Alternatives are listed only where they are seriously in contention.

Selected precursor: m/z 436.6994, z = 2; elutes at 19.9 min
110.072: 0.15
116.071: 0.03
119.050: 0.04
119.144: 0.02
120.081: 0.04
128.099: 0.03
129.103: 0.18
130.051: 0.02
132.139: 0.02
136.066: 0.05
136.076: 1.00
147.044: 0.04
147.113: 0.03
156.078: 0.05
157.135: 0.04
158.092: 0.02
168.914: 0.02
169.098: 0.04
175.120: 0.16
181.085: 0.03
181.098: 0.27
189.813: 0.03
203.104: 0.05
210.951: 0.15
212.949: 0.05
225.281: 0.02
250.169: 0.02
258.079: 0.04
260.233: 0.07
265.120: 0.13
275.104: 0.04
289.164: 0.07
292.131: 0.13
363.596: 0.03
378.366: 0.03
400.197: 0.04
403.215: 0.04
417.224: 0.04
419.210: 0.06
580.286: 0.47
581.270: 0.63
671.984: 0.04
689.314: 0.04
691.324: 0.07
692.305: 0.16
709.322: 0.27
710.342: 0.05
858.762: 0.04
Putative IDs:
1. YQYQ[Deamidated]NR (confidence 90%)
2. YQ[Deamidated]YQNR (confidence 5%)
Localization is not certain.
Modifications: deamidation on Q4
Share of listed intensity explained: 50%
Organism: Homo sapiens
Neutral mass: 871.384 Da
Residues whose order the peaks leave open: Y3-Q4
Annotated peaks, assuming the first:
y(1) 175.120
y(2) 289.164
y(4) 581.270
y(5) 709.322
b(2) 292.131
y(1)-NH3 158.092
y(3)-H2O 400.197
y(5)-NH3 692.305
b(2)-NH3 275.104
Imm-Y 136.076

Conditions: Sample species: Homo sapiens. Digestion enzyme: trypsin. How were the ions fragmented? By HCD.